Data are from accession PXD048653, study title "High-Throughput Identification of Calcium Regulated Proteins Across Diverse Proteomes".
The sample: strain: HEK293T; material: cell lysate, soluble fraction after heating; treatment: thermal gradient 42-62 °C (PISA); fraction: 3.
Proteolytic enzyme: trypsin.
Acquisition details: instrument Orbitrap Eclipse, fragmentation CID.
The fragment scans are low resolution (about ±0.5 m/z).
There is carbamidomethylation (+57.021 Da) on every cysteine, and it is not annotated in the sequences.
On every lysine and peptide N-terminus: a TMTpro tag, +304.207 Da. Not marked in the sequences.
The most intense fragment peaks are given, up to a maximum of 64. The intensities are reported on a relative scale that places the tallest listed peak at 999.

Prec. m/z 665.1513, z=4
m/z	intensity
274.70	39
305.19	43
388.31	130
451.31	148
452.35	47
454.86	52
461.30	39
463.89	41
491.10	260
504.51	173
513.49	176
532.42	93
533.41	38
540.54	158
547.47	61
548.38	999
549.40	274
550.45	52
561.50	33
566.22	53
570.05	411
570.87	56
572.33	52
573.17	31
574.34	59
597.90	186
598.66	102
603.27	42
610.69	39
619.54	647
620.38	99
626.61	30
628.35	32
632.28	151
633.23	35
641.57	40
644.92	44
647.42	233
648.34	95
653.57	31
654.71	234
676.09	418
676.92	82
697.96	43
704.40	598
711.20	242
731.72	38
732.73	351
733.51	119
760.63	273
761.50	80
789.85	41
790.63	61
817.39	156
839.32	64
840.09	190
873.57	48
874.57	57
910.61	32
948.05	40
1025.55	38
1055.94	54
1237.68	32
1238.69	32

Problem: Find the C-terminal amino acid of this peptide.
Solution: Lysine, K.

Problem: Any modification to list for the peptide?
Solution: No modifications to list.

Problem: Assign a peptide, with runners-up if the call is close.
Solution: YCPNSVLVIIDVKPK (prob. 0.99)

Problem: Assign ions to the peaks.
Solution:
274.70: y(2)²⁺
451.31: y(1)
452.35: y(1) 13C
491.10: y(3)²⁺
513.49: b(6)²⁺
540.54: y(4)²⁺
548.38: y(2)
549.40: y(2) 13C
570.05: b(7)²⁺
597.90: y(5)²⁺
619.54: b(8)²⁺
628.35: b(2)
654.71: y(6)²⁺
676.09: b(9)²⁺
711.20: y(7)²⁺
732.73: b(10)²⁺
760.63: y(8)²⁺
817.39: y(9)²⁺
839.32: b(4)
1025.55: b(6)
1237.68: b(8)

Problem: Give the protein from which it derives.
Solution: 26S proteasome non-ATPase regulatory subunit 7 (PSMD7, P51665), residues 115 to 129.

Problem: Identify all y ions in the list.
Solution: y1, y2, y3, y4, y5, y6, y7, y8 and y9.

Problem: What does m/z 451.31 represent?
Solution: The signal at m/z 451.31 is annotated y(1): the last residue (K), charge 1+.

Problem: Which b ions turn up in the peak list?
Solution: b2, b4, b6, b7, b8, b9 and b10.